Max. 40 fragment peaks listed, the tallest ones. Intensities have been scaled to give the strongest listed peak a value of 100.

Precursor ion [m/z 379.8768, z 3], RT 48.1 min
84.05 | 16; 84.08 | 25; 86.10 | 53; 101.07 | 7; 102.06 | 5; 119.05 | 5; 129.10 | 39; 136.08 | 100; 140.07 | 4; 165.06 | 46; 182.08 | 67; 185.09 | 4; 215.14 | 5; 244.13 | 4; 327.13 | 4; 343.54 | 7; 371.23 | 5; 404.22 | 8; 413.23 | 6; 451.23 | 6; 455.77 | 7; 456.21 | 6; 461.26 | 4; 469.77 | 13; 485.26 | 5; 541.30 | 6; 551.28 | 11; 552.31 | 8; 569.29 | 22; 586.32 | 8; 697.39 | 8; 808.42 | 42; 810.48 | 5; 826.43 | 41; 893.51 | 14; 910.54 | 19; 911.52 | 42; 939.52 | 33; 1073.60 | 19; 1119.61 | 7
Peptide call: QTDKLKELY
Reliability: strong, 90%
Mods: none
Molecular formula: C51H84N12O17
Explained intensity: 59%
Taxon: Homo sapiens
Ions assigned:
136.08: immonium Y
182.08: y1
86.10: immonium L/I
826.43: b7-NH3
939.52: b8-NH3
84.08: immonium K-NH3
569.29: b5-NH3
84.05: immonium E-H2O
469.77: b8-H2O++
586.32: b5
697.39: b6-NH3
552.31: y4
101.07: a1
413.23: b7-H2O++
456.21: b4-NH3
371.23: LKE internal
102.06: immonium E
327.13: b3-H2O
244.13: DK internal

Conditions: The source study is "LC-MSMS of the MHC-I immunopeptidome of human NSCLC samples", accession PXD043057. This sample is of Homo sapiens origin. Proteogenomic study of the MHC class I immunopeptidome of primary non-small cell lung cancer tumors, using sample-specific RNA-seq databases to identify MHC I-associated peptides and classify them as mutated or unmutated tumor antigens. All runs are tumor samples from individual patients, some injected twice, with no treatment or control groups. Conditions of this sample: material: lung tumor tissue; clinical group: non-small cell lung carcinoma; extract: MHC class I immunoprecipitation (W6/32), eluted peptides. Protease digestion: not performed. The instrument was orbitrap.